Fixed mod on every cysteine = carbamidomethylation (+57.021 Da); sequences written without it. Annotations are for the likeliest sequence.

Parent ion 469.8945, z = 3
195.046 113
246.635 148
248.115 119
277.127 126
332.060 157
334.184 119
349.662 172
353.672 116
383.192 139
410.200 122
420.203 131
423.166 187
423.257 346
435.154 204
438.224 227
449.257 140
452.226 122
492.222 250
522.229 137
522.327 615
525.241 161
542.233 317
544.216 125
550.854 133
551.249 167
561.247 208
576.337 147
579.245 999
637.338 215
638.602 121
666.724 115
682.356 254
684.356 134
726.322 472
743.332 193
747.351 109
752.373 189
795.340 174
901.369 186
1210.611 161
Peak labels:
  423.257 y3 +YLK
  522.327 y4 +V
  682.356 y5 +C
  522.229 b5
  579.245 b6 +G
  726.322 b7 +F
  423.166 int. CVY
  492.222 int. PHEAG
Top candidate: SPHEAGFCVYLK
Reliability: 90%
Mods: only the fixed ones
Chemical formula: C64H94N16O18S
Theoretical neutral mass: 1406.6653 Da
Mass error: -2.6 ppm
Explained intensity: 39%
Backbone bonds with an ion: 5 of 11
Observed mass: 1406.662 Da

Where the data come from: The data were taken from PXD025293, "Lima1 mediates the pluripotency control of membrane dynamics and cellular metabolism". This sample is of Mus musculus origin. Sample details: treatment: proximity-dependent biotinylation of Lima1 interactors; extract: anti-biotin antibody enrichment of biotinylated peptides. Digestion: trypsin. The mass spectrometer was timsTOF Pro. Peaks come from MaxQuant's processed lists, in which most multiply charged fragments are given as 1+.